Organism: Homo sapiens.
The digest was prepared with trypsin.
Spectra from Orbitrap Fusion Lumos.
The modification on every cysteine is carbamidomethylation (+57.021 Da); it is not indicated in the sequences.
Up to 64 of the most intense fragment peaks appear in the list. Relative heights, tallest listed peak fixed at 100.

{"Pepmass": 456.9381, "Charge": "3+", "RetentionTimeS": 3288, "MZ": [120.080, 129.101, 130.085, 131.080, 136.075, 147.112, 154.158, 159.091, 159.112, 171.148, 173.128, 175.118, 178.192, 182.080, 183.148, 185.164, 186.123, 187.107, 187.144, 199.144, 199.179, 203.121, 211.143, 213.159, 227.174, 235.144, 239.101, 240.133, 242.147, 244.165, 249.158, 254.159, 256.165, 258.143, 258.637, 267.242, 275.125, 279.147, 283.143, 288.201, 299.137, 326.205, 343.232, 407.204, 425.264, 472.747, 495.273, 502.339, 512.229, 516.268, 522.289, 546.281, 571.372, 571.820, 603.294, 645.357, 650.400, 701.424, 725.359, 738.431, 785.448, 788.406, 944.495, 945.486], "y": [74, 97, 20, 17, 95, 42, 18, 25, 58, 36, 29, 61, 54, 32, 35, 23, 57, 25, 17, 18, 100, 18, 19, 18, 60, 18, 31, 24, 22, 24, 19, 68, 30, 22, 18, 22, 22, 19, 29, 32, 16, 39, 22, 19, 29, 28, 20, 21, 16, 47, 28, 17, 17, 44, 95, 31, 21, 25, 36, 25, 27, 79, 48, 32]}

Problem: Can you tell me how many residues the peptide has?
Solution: Its length is 13 residues.

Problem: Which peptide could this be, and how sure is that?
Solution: LIVVGVGKPAEMR
Conf.: 99%

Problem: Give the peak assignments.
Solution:
175.118	y1
199.179	a2
227.174	b2
256.165	internal VVG
472.747	y9++
522.289	y10++
571.820	y11++
603.294	y5
788.406	y7
944.495	y9

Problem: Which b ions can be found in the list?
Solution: b2.

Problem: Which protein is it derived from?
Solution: Neurobeachin-like protein 1 (NBEAL1, Q6ZS30), residues 2651 to 2663.